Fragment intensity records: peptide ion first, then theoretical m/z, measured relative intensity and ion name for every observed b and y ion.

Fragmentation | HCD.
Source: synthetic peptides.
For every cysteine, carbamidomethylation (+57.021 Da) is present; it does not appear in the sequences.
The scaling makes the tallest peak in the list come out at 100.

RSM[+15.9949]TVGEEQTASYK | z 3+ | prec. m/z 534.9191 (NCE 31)
147.113(22.00) <y1>
196.092(5.00) <b3²⁺>
244.140(7.00) <b2>
246.615(12.00) <b4²⁺>
296.150(6.00) <b5²⁺>
310.176(24.00) <y2>
324.660(4.00) <b6²⁺>
389.182(2.00) <b7²⁺>
391.176(25.00) <b3>
397.208(50.98) <y3>
453.703(2.00) <b8²⁺>
468.245(46.00) <y4>
492.223(100.00) <b4>
568.256(4.00) <b10²⁺>
569.293(81.01) <y5>
591.292(83.01) <b5>
648.313(58.01) <b6>
697.352(54.98) <y6>
777.356(66.02) <b7>
826.394(46.00) <y7>
906.399(22.00) <b8>
955.437(11.00) <y8>
1012.458(79.98) <y9>
1034.457(6.00) <b9>

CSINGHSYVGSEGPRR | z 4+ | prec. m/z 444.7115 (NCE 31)
175.119(14.00) <y1>
243.151(27.00) <y4²⁺>
248.070(11.00) <b2>
335.142(5.00) <b6²⁺>
379.699(28.00) <y7²⁺>
415.543(28.00) <y11³⁺>
429.233(28.00) <y8²⁺>
434.550(18.01) <y12³⁺>
472.564(49.00) <y13³⁺>
485.294(5.00) <y4>
510.259(23.00) <y14³⁺>
510.765(36.01) <y9²⁺>
532.218(2.00) <b5>
539.269(20.00) <y15³⁺>
554.281(100.00) <y10²⁺>
622.810(15.00) <y11²⁺>
651.321(24.00) <y12²⁺>
708.342(41.99) <y13²⁺>
758.390(2.00) <y7>

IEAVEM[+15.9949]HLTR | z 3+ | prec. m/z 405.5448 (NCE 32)
175.119(38.35) <y1>
243.134(49.32) <b2>
263.658(26.03) <y4²⁺>
276.167(68.51) <y2>
314.171(6.85) <b3>
337.176(28.76) <y5²⁺>
389.251(75.34) <y3>
401.697(30.13) <y6²⁺>
451.232(41.09) <y7²⁺>
486.750(36.99) <y8²⁺>
526.310(100.00) <y4>
551.271(8.22) <y9²⁺>
673.345(36.99) <y5>
802.388(76.71) <y6>
901.456(13.70) <y7>